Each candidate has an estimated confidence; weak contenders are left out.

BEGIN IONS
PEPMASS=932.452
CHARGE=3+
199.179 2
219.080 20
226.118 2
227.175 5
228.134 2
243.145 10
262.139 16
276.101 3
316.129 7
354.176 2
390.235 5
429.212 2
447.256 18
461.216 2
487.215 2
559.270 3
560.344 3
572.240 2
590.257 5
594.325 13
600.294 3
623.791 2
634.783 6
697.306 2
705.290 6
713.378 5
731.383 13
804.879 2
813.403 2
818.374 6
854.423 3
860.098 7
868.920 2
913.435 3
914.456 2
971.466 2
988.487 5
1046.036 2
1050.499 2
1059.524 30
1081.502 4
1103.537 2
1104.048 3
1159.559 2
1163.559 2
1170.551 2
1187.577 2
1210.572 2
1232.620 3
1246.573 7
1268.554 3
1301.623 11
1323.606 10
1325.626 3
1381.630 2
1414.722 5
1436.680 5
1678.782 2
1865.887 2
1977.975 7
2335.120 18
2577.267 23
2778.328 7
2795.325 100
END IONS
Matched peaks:
* 199.179 = int(LI-CO)
* 219.080 = b2
* 227.175 = int(LI)
* 228.134 = int(LN)
* 243.145 = int(GGK)
* 262.139 = y2
* 276.101 = b3
* 390.235 = y3
* 447.256 = y4
* 461.216 = b5
* 559.270 = b10^2
* 590.257 = b6
* 594.325 = y5
* 634.783 = b11^2
* 705.290 = b7
* 713.378 = y6-H2O
* 731.383 = y6
* 804.879 = b14^2
* 818.374 = b8
* 868.920 = b15^2
* 913.435 = b9-H2O
* 971.466 = y8-NH3
* 988.487 = y8
* 1046.036 = y17^2
* 1059.524 = y9
* 1103.537 = y18^2
* 1104.048 = y18^2 M+1
* 1159.559 = y19-NH3^2
* 1170.551 = y10-NH3
* 1187.577 = y10
* 1268.554 = b11
* 1301.623 = y11
* 1381.630 = b12
* 1414.722 = y12
* 1977.975 = y16
* 2335.120 = y19
* 2577.267 = y22
* 2795.325 = prec
Sequence: SMGGKEDLIWELLNQAQEHFGKDK and a sodium ion in place of a proton (+21.982 Da), position not fixed by the fragments
Conf.: 0.90
Runners-up: nothing close
Species: Homo sapiens
Precursor neutral mass: 2794.334 Da

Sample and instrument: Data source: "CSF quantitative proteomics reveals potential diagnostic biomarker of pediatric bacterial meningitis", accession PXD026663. In terms of species, the sample is from Homo sapiens. Recorded for this sample: material: cerebrospinal fluid. Digested with trypsin. Which instrument? Q Exactive. Multiply charged fragments may be listed at their singly charged m/z, since the data were charge-deconvoluted.